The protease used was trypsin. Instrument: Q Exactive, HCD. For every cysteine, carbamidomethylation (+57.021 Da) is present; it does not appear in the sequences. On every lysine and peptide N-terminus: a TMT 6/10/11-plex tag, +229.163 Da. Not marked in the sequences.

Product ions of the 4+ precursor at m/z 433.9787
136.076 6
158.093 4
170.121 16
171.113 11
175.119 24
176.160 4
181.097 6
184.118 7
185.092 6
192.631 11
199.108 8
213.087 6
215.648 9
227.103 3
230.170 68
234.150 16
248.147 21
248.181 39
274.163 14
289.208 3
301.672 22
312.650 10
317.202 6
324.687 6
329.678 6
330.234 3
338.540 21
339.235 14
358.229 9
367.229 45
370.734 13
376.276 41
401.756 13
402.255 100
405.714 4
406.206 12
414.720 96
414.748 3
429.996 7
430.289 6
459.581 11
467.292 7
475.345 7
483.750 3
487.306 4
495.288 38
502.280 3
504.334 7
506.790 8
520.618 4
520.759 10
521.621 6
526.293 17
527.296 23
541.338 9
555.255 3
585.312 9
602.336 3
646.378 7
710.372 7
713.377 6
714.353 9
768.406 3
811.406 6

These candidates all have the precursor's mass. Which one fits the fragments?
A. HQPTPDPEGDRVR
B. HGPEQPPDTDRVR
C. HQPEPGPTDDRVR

A fits best. b and y ions matched to peaks: 11 for A, 5 for B and 7 for C.

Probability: 99%
What each peak is: 175.119 [y1] | 430.289 [y3] | 215.648 [y3²⁺] | 602.336 [y5] | 301.672 [y5²⁺] | 414.720 [y7²⁺] | 520.759 [y9²⁺] | 367.229 [b1] | 184.118 [b1²⁺] | 495.288 [b2] | 248.147 [b2²⁺] | 158.093 [y1-NH3] | 585.312 [y5-NH3] | 714.353 [y6-NH3] | 811.406 [y7-NH3] | 405.714 [y7-H2O²⁺] | 406.206 [y7-NH3²⁺] | 339.235 [a1] | 467.292 [a2] | 171.113 [internal-PT-CO] | 181.097 [internal-PT-H2O] | 185.092 [internal-PD-CO] | 199.108 [internal-PT] | 213.087 [internal-PD] | 227.103 [internal-PE] | 555.255 [internal-PEGDR] | 230.170 [tag ion]